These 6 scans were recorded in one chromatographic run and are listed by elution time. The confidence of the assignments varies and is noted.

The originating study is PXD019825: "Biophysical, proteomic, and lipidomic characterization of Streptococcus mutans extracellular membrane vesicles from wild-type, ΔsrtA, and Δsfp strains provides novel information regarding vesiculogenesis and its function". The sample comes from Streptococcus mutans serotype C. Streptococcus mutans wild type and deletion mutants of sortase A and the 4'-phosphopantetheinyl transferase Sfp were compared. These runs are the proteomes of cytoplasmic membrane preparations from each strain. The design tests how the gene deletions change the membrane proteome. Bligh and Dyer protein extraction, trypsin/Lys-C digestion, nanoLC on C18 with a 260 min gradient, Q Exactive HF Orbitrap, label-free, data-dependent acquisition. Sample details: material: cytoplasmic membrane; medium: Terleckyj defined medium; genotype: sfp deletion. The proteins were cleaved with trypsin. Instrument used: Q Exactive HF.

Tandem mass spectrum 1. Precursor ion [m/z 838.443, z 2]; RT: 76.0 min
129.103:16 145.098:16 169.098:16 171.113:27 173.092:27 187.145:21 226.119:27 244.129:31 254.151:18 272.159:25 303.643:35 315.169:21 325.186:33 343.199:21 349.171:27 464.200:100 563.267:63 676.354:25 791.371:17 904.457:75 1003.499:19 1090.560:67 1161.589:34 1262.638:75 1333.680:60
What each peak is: y3 349.171, y4 464.200, y5 563.267, y6 676.354, y7 791.371, y8 904.457, y10 1090.560, y11 1161.589, y12 1262.638, y13 1333.680, b2 171.113, b3 272.159, b4 343.199, y1-H2O 129.103, y2-H2O 244.129, b3-H2O 254.151, b4-H2O 325.186, int(AT-CO) 145.098, int(AT) 173.092
Putative peptide: VATAATASVLDIVN(deam)SDK
Chance of being right: 99%
Other candidates: none found
Molecular formula: C71H122N18O28; Monoisotopic mass: 1674.8676 Da; Intensity explained: 84%; Neutral mass: 1674.871 Da; Order taken from the database: V1-A2, S8-V9, S15-K17

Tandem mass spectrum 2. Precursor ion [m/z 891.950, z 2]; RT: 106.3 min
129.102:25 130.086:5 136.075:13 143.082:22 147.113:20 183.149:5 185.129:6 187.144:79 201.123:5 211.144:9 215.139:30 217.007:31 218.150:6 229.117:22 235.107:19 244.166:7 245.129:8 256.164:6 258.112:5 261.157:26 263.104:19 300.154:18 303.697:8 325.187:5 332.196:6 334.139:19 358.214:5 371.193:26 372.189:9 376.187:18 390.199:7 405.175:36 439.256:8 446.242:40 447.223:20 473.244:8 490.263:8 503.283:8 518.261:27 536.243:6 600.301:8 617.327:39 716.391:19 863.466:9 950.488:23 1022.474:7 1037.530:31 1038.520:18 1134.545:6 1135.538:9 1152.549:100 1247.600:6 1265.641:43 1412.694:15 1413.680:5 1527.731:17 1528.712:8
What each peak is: y1 147.113, y2 261.157, y3 390.199, y4 503.283, y5 617.327, y6 716.391, y7 863.466, y8 950.488, y9 1037.530, y10 1152.549, y11 1265.641, y12 1412.694, y13 1527.731, b2 143.082, b3 256.164, b4 371.193, b5 518.261, y1-H2O 129.102, y1-NH3 130.086, y3-H2O 372.189, y5-NH3 600.301, y10-H2O 1134.545, y10-NH3 1135.538, a5 490.263, int(AI) 185.129, int(ID-CO) 201.123, int(ID) 229.117, int(SF) 235.107, int(DF) 263.104, int(AID) 300.154, int(IDF) 376.187, int(AIDF) 447.223
Putative peptide: AAIDFLN(deam)SSFVNLENK
Chance of being right: 98%
Other candidates: none found
Molecular formula: C80H123N19O27; Monoisotopic mass: 1781.8836 Da; Intensity explained: 63%; Neutral mass: 1781.885 Da; Order taken from the database: none

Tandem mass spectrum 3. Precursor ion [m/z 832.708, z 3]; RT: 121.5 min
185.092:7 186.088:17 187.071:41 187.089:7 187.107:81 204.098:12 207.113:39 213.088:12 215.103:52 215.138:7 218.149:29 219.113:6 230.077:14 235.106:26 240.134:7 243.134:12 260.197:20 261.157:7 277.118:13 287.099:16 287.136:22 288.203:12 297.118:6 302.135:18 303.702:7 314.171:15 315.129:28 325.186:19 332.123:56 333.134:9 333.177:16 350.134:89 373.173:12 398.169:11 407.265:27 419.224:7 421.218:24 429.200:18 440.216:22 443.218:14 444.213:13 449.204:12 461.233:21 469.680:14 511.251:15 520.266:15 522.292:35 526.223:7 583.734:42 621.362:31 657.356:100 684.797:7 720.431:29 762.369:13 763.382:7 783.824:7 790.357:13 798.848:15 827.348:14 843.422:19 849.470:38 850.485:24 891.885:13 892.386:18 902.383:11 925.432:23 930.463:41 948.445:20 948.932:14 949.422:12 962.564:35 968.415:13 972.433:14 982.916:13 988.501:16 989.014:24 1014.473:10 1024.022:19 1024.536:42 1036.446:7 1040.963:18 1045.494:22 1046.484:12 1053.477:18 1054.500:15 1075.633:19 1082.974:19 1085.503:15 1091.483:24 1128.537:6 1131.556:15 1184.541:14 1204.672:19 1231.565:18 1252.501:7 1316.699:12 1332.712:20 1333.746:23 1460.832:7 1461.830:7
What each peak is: no assignments
Putative peptide: unidentified
Neutral mass: 2495.102 Da

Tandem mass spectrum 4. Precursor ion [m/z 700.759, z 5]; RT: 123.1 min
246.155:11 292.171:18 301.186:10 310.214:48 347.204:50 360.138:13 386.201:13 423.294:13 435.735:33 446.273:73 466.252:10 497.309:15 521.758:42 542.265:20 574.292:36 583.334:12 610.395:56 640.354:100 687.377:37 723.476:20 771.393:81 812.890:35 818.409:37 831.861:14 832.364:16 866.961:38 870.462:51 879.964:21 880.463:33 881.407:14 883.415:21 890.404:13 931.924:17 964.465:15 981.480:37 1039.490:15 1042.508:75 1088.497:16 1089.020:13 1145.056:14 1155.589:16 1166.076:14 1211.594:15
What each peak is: y2 246.155, y3 347.204, y4 446.273, y5 583.334, y5^2 292.171, y6 640.354, y7 771.393, y7^2 386.201, y8 870.462, y8^2 435.735, y10 1042.508, y10^2 521.758, y11 1155.589, y15^2 831.861, y16^2 881.407, y17^2 931.924, y21^2 1145.056, y24^3 883.415, b3 301.186, b5 497.309, b6 610.395, b7 723.476, int(PVI) 310.214, int(PMM) 360.138, int(PVIL) 423.294, y15^2 M+1 832.364
Putative peptide: TAKPVILEPMMLVTITVPEENLGDVMGHVTAR and a calcium ion in place of two protons (+37.947 Da), position not fixed by the fragments
Chance of being right: 90%
Other candidates: none found
Neutral mass: 3498.759 Da

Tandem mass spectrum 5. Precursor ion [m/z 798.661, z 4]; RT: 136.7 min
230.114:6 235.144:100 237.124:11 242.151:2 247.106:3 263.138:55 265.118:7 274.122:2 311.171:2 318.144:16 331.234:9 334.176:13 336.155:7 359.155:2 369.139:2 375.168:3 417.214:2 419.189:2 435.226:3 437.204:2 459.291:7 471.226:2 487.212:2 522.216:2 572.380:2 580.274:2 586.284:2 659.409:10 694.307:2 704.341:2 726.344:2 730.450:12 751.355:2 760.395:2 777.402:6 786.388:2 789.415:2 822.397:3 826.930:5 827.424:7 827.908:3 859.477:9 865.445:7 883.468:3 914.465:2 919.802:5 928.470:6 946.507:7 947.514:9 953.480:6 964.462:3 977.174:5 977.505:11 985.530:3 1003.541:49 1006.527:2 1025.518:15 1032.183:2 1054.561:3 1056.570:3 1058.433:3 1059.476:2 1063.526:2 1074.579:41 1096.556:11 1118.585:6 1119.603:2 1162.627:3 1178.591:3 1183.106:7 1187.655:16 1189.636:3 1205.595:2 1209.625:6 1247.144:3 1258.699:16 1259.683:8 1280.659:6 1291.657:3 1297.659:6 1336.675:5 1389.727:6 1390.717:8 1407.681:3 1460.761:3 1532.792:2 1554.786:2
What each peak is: no assignments
Putative peptide: no peptide assigned
Neutral mass: 3190.615 Da

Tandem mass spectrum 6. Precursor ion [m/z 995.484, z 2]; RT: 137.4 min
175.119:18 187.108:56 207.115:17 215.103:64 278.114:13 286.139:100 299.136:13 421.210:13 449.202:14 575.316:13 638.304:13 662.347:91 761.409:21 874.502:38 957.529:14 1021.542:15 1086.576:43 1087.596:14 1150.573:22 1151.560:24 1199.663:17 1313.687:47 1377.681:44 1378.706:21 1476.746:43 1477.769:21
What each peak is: y1 175.119, y5 575.316, y6 662.347, y7 761.409, y8 874.502, y9 1021.542, y10 1150.573, y12 1377.681, b2 215.103, b3 286.139, b4 449.202, y9-CH4SO 957.529, y10-CH4SO 1086.576, y11-CH4SO 1199.663, a2 187.108, a4 421.210, int(YN) 278.114
Putative peptide: DVAYYNLEM(ox)LVSATLDR at M+1
Chance of being right: 95%
Other candidates: none found
Molecular formula: C87H137N21O30S; Monoisotopic mass: 1987.9561 Da; Intensity explained: 74%; Neutral mass: 1988.953 Da (M+1 peak); Order taken from the database: D1-V2, N6-L7, A13-D16